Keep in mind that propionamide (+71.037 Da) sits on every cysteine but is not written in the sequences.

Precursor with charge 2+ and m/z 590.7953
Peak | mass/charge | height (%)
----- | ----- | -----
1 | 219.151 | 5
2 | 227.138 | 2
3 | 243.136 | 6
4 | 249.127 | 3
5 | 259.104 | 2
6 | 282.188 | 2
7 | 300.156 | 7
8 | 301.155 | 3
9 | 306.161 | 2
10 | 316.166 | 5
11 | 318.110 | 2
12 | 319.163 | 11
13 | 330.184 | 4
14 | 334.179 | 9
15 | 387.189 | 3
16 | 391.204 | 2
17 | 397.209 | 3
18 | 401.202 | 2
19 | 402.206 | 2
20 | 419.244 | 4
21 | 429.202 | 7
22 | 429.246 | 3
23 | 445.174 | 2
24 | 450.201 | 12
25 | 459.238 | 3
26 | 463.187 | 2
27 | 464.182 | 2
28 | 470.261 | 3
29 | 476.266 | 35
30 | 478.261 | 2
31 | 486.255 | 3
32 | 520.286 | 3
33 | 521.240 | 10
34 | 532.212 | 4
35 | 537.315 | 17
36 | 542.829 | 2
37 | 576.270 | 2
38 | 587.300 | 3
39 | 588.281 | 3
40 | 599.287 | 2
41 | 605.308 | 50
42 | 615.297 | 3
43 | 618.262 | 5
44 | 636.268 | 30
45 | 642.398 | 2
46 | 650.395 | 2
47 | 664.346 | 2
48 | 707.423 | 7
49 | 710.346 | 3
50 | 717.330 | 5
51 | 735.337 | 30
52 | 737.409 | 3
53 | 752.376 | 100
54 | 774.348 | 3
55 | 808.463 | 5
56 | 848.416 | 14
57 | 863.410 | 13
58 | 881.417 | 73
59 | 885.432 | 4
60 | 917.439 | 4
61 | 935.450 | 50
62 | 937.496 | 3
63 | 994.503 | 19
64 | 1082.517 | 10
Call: GEIEFEGLMR (0.99)
Modifications: none
Chemical formula: C51H81N13O17S
Precursor mass error: +14.1 ppm
Matched intensity: 51%
Cleavages seen: 7 of 9
Species: Homo sapiens
Measured neutral mass: 1179.576 Da
Specificity: one end was not made by the enzyme
Order not fixed by the main ion series: G1-E2, M9-R10
Assigned peaks: 243.136 internal EI, 300.156 b3, 306.161 y2, 401.202 a4, 419.244 y3, 429.202 b4, 459.238 y4-NH3, 476.266 y4, 576.270 b5, 587.300 y5-H2O, 588.281 y5-NH3, 605.308 y5, 752.376 y6, 863.410 y7-H2O, 881.417 y7, 994.503 y8

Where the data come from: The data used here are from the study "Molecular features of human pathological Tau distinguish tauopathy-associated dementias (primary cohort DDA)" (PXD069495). The sample was taken from Homo sapiens. Conditions of this sample: material: cerebral cortex; clinical group: Alzheimer disease; extract: sarkosyl-insoluble fraction. Enzyme used for proteolysis: trypsin. Measured on timsTOF Pro.